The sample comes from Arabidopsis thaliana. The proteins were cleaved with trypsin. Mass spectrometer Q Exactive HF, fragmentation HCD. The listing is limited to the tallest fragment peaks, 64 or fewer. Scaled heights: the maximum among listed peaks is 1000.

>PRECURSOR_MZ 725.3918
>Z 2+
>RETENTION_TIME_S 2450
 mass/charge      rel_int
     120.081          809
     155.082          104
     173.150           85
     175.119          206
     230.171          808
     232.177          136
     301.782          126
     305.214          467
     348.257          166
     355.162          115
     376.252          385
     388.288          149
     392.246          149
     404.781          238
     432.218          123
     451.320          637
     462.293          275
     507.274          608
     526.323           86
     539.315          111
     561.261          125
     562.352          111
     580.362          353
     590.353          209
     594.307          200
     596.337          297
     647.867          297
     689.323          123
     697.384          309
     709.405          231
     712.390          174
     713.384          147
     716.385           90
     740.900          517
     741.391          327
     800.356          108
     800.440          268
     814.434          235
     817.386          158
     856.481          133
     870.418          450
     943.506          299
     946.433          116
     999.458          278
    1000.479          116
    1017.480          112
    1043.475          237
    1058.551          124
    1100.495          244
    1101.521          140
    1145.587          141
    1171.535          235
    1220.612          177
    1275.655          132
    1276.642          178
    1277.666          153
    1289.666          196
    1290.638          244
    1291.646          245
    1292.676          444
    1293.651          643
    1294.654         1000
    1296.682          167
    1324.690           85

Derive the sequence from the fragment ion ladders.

Given a precursor m/z of 725.3918 and a charge of 2+, the neutral mass equals 1448.769 Da.

Stepping through the y ions from the C-terminus, beginning from water plus a proton (19.018):
y1 451.320: +432.302 = K(+304.21)
y2 580.362: +129.042 = E
y3 709.405: +129.043 = E
y4 856.481: +147.076 = F
y5 943.506: +87.025 = S
From the last y ion to the intact peptide (MH+): 506.27 = a gap that may be A + M, or D + S, after taking off the terminal +304.21 (this step gives no order)

b series | from N-terminus | start H+ (1.007):
b1 392.246: +391.239 = S with the terminal +304.21
b2 507.274: +115.028 = D
b3 594.307: +87.033 = S
b5 870.418: +276.111 = a gap that may be E + F (this step gives no order)
b6 999.458: +129.040 = E
Last b -> MH+ - H2O (whole peptide): 432.31 = K(+304.21)

Peptide matched to the spectrum: (+304.21)-SDSFEEK(+304.21), computed mass 1448.764 Da.

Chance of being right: 99%
Assignments: 120.08 (imm. F); 305.21 (intact tag); 392.25 (b1); 451.32 (y1); 507.27 (b2); 562.35 (y2-H2O); 580.36 (y2); 594.31 (b3); 709.41 (y3); 716.39 (precursor-H2O++); 856.48 (y4); 870.42 (b5); 943.51 (y5); 999.46 (b6)